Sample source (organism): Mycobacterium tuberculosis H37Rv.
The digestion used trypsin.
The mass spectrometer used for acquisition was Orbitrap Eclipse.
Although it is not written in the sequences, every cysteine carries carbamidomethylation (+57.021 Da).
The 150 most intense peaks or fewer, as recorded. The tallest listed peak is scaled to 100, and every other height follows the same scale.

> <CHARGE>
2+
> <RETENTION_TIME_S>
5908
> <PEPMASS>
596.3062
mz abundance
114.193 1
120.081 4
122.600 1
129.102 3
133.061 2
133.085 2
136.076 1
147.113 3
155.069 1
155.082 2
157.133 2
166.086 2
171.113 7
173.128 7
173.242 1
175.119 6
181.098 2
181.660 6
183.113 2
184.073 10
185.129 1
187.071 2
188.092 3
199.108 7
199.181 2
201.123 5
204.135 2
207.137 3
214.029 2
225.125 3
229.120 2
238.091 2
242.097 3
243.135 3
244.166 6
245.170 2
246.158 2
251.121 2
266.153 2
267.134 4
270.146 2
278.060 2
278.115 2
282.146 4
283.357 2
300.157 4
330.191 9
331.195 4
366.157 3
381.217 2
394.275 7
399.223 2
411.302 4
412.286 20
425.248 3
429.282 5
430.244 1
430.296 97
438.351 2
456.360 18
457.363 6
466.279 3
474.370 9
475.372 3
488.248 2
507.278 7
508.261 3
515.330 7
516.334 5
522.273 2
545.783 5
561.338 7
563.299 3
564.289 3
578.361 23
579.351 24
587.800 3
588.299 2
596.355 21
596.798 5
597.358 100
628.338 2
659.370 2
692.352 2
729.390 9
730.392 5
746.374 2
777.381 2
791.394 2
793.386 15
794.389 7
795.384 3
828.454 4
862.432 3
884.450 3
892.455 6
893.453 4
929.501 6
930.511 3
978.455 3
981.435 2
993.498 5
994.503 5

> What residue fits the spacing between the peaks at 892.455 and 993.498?
The residue matching the gap of 101.043 is threonine (T), residue mass 101.048.

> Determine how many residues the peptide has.
Length: 10 residues.

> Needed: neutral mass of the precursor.
Neutral mass: 1190.598 Da; formula: (m/z − 1.00728) × 2.

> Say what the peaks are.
[(175.12, "y1"), (563.30, "y4"), (793.39, "y6"), (892.46, "y7"), (993.50, "y8"), (545.78, "y9 2+"), (199.11, "b2"), (300.16, "b3"), (399.22, "b4"), (628.34, "y5-CH4SO"), (729.39, "y6-CH4SO"), (828.45, "y7-CH4SO"), (929.50, "y8-CH4SO"), (488.25, "y8-H2O 2+"), (181.10, "b2-H2O"), (282.15, "b3-H2O"), (381.22, "b4-H2O"), (171.11, "a2"), (730.39, "y6-CH4SO iso1"), (794.39, "y6 iso1"), (893.45, "y7 iso1"), (930.51, "y8-CH4SO iso1"), (994.50, "y8 iso1")]

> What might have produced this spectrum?
TPTVTEQM(ox)LR
Assignment confidence: high

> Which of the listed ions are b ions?
b2, b3 and b4.